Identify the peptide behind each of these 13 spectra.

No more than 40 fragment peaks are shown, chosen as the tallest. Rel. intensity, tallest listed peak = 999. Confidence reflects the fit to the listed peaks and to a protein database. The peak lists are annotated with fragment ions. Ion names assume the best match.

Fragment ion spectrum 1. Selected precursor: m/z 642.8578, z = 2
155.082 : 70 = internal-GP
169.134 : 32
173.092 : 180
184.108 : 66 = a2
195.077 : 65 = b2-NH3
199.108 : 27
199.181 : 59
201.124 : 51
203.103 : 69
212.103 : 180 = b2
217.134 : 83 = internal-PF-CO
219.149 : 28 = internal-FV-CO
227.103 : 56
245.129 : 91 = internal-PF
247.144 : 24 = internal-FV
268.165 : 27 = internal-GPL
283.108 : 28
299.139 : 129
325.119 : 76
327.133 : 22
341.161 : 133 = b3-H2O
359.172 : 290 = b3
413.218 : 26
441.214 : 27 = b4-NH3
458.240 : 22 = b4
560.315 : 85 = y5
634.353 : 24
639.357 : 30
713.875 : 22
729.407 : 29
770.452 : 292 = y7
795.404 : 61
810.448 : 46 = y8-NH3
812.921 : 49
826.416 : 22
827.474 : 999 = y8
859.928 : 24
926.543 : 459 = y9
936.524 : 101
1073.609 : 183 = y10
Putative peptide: NPFVGPLTNRIG [fairly confident, 90%]
Chemical formula: C58H93N17O16 | Species: Mus musculus | Measured neutral mass: 1283.701 Da

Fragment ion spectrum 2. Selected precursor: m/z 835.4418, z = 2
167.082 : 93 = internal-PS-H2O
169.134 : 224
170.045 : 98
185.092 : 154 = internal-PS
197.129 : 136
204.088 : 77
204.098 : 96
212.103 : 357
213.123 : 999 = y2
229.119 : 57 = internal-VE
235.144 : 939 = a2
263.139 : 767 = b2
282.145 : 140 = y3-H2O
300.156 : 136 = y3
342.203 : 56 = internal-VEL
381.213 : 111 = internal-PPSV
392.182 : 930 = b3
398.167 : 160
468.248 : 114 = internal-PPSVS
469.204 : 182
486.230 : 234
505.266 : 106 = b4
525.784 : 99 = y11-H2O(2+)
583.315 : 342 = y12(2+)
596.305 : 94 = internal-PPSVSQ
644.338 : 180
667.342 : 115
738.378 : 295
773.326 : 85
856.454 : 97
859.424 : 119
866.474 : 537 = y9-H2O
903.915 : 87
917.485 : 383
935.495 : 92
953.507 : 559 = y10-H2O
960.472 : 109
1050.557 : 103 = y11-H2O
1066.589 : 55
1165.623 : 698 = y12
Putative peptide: YVELPPSVSQAAKSPP [fairly confident, 90%]
Chemical formula: C76H120N18O24 | Species: Mus musculus | Measured neutral mass: 1668.869 Da

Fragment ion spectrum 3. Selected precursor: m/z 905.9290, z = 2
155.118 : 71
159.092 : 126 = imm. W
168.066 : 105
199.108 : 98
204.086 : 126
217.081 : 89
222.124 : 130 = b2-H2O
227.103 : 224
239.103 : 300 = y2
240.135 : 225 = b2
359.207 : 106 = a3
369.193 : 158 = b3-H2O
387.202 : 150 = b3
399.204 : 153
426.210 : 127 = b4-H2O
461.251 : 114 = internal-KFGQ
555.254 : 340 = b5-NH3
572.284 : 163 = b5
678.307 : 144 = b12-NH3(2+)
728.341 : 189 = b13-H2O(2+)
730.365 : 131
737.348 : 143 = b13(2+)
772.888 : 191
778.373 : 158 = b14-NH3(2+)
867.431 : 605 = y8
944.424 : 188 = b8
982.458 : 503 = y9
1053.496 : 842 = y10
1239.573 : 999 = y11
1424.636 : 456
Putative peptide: (pyro)-QKFGQWADSRANTVYG [confident, 99%]
Chemical formula: C81H115N23O25 | Measured neutral mass: 1809.843 Da

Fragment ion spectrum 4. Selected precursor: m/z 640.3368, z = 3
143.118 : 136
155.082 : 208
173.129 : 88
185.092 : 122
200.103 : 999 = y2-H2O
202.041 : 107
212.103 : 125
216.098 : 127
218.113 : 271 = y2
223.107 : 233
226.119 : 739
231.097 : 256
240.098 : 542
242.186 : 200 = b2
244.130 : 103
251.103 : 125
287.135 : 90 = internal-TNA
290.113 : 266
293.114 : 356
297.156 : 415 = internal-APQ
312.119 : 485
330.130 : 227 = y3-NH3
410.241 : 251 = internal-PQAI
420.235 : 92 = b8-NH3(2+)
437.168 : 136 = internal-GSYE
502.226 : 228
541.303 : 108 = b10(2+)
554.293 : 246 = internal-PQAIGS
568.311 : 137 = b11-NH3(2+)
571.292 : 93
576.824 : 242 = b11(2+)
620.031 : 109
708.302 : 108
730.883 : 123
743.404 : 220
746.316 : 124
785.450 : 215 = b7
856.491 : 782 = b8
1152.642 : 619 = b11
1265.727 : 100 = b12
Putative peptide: IKINTTNAPQAIGSYEQA [fairly confident, 90%]
Chemical formula: C83H135N23O29 | Species: Francisella tularensis | Measured neutral mass: 1917.989 Da

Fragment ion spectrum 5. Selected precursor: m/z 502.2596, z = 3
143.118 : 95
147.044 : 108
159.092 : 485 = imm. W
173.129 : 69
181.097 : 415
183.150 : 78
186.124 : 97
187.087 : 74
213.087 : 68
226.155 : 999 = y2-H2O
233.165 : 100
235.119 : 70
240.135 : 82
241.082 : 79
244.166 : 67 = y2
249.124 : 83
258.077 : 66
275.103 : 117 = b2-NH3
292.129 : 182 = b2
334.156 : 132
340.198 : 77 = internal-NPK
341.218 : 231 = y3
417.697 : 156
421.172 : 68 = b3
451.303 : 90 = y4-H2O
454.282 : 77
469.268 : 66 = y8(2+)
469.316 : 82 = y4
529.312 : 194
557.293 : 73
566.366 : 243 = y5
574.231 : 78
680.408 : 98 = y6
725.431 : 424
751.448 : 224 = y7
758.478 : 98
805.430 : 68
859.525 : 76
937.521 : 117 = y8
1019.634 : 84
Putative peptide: YQEFWANPKPKP [confident, 99%]
Chemical formula: C73H101N17O18 | Species: Mus musculus | Measured neutral mass: 1503.757 Da

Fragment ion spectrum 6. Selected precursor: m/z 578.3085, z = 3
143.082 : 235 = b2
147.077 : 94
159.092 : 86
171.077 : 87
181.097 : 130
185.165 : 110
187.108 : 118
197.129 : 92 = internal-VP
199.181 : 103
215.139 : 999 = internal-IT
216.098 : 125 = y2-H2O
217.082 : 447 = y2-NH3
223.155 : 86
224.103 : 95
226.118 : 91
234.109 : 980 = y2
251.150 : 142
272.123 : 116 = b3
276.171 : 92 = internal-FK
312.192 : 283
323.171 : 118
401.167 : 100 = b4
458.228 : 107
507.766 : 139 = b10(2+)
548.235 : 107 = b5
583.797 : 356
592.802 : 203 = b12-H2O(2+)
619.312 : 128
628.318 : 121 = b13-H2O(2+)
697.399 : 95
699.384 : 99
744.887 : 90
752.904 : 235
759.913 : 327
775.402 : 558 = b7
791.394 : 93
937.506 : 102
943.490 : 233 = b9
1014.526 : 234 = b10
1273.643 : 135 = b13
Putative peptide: AAEEFKVPAATSAIITN [confident, 99%]
Chemical formula: C77H125N19O26 | Species: Mus musculus | Measured neutral mass: 1731.904 Da

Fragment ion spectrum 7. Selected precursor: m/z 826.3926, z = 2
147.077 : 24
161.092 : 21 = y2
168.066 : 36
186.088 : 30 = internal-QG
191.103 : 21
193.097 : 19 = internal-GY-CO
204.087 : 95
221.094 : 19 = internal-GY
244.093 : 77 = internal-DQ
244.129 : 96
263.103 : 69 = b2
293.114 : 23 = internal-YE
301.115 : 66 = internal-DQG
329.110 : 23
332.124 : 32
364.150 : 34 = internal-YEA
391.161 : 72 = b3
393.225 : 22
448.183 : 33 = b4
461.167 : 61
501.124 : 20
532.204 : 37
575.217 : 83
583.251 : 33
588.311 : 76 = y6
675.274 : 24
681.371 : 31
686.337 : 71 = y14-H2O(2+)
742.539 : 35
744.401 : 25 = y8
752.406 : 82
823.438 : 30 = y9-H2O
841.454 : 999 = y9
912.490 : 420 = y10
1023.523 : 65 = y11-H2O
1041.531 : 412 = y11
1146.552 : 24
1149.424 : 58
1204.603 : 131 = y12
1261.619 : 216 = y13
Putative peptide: FDQGYEAPGVREAAAA [confident, 99%]
Chemical formula: C72H106N20O25 | Species: Mus musculus | Measured neutral mass: 1650.771 Da

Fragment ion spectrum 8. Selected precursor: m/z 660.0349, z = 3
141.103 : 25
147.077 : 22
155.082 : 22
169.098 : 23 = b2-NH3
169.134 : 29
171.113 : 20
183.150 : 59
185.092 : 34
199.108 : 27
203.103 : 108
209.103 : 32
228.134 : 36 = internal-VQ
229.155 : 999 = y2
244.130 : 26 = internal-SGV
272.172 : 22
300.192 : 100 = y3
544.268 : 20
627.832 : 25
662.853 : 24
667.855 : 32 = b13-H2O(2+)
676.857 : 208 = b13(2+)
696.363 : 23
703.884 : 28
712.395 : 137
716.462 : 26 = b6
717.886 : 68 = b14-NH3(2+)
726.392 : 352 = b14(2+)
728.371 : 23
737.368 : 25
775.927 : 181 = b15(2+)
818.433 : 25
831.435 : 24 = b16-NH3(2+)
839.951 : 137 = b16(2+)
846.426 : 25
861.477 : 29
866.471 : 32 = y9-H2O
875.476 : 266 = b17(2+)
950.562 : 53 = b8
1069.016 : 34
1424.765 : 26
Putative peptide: KGRKFVYAGSNSGVVQAPL [fairly confident, 90%]
Chemical formula: C89H144N26O25 | Species: Mus musculus | Measured neutral mass: 1977.083 Da

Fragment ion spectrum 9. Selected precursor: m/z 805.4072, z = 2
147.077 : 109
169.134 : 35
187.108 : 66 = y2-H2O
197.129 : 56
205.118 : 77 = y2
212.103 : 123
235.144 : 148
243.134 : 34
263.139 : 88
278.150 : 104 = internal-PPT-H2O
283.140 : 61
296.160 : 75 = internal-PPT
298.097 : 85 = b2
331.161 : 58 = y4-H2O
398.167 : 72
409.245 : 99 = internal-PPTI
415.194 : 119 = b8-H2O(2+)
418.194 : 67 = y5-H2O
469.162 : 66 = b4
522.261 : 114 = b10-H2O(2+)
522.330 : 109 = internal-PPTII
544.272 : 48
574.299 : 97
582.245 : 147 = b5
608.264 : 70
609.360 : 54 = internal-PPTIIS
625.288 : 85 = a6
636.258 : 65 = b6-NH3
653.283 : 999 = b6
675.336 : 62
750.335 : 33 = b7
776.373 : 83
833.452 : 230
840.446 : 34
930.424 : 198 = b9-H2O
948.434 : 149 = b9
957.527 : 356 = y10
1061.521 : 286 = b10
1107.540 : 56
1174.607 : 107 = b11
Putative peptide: HC(cam)GNIAPPTIISSGSV [confident, 99%]
Chemical formula: C68H112N20O23S | Species: Mus musculus | Measured neutral mass: 1608.800 Da

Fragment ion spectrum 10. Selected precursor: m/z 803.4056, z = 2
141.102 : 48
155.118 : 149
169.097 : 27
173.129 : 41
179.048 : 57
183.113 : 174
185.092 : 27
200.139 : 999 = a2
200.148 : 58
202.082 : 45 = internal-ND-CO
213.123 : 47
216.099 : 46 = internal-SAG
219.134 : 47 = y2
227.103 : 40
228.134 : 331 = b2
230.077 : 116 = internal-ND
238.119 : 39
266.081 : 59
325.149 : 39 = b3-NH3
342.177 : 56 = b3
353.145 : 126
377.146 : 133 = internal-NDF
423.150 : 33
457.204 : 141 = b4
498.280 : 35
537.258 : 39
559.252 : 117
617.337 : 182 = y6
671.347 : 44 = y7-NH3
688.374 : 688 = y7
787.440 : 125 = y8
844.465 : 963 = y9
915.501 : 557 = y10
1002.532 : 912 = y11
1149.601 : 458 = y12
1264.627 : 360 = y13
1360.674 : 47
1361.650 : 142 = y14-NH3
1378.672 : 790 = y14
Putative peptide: NINDFSAGVANRGASI [confident, 99%]
Chemical formula: C67H108N22O24 | Species: Mus musculus | Measured neutral mass: 1604.797 Da

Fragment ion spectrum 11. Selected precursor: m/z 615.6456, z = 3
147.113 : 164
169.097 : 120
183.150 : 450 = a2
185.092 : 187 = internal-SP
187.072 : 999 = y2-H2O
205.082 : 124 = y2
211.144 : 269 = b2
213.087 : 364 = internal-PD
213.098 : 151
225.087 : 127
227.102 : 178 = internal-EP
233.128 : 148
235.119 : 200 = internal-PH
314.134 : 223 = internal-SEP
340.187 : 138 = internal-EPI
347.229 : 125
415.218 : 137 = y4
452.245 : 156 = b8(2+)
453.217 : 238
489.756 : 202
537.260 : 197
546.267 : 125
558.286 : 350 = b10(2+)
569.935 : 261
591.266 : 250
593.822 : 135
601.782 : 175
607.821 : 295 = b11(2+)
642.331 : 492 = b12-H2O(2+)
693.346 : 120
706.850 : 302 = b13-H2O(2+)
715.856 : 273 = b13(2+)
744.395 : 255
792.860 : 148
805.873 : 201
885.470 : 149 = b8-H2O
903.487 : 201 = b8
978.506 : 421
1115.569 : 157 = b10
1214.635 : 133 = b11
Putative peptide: LPHFLHASPDVSEPIEG [fairly confident, 90%]
Chemical formula: C84H125N21O26 | Species: Mus musculus | Measured neutral mass: 1843.915 Da

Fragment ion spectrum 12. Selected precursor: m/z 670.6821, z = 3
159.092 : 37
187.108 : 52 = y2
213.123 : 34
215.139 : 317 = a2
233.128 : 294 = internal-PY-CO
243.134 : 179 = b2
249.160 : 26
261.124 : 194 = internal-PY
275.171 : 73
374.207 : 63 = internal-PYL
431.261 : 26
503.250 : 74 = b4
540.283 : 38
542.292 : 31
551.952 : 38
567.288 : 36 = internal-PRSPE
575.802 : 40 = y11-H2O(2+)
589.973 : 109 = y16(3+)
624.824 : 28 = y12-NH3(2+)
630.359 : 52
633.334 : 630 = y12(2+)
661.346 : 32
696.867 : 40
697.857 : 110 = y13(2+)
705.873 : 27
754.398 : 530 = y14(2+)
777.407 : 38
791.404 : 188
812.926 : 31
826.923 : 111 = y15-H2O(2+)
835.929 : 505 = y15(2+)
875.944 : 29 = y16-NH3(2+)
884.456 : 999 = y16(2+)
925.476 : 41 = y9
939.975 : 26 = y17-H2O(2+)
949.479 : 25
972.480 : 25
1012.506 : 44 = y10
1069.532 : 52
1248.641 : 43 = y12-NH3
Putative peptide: LEPYLEPRSPEARGVEAP [fairly confident, 90%]
Chemical formula: C89H140N24O29 | Species: Mus musculus | Measured neutral mass: 2009.024 Da

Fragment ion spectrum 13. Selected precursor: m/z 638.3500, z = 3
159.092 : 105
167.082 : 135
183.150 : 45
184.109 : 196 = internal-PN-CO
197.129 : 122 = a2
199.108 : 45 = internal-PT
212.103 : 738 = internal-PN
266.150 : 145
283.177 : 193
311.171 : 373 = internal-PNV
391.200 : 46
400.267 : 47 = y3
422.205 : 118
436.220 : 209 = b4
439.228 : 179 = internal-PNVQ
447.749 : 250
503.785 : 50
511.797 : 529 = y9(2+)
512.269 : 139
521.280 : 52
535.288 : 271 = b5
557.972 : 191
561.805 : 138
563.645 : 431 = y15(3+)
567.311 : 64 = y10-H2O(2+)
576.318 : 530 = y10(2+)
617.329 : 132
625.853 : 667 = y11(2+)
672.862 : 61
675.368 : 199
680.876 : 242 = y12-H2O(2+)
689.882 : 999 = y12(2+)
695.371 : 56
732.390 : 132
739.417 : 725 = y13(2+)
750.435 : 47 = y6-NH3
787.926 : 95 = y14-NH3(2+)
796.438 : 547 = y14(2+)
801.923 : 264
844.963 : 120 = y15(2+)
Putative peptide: (pyro)-QLPNVQVEGPTPNRPRK [confident, 99%]
Chemical formula: C83H137N27O25 | Species: Mus musculus | Measured neutral mass: 1912.028 Da

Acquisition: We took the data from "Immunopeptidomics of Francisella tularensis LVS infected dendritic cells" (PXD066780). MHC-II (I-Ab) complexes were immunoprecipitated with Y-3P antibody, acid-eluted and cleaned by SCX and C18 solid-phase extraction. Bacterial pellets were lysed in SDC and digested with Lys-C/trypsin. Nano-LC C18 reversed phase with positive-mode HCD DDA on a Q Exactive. The peptides went into the measurement without being digested by a protease. Spectra were acquired on Q Exactive.